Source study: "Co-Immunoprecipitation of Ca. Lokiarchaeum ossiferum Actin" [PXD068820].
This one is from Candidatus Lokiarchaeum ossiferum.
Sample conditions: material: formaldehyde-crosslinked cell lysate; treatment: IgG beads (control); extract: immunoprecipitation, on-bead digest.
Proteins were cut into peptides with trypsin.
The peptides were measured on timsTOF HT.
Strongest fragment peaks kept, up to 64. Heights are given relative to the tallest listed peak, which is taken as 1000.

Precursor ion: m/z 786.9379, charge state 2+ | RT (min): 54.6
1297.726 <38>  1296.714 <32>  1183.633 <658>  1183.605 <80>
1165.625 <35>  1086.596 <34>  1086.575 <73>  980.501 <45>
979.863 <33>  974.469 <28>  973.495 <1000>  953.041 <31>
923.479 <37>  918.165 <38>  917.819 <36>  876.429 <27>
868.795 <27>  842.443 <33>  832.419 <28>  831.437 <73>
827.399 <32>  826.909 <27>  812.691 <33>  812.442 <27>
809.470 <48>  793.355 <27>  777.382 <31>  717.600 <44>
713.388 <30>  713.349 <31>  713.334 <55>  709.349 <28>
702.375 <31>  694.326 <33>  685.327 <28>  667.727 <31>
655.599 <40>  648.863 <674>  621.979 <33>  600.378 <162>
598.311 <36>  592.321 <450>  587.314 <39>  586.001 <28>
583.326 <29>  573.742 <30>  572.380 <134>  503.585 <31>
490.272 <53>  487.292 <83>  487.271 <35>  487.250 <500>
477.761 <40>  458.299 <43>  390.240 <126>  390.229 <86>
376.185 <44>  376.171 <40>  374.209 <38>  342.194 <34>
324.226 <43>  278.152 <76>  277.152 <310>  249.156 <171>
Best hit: YLLPIPSSNVLN[+0.9840]GGK, 0.90
Modified residues: deamidation on N12 | Monoisotopic mass: 1571.8559 Da | Precursor mass error: +3.4 ppm | Matched intensity: 72% | Order not shown by the fragments: Y1-L2, P6-S8, N9-L11, N12-K15
Assignments: a2 at 249.156 | b2 at 277.152 | int LLP at 324.226 | y4 at 376.185 | b3 at 390.240 | y10^2+ at 487.250 | b4 at 487.292 | a5 at 572.380 | y12^2+ at 592.321 | b5 at 600.378 | y13^2+ at 648.863 | y7 at 702.375 | y10 at 973.495 | y11 at 1086.575 | y12-H2O at 1165.625 | y12 at 1183.633 | y13 at 1296.714 | y13 isotope at 1297.726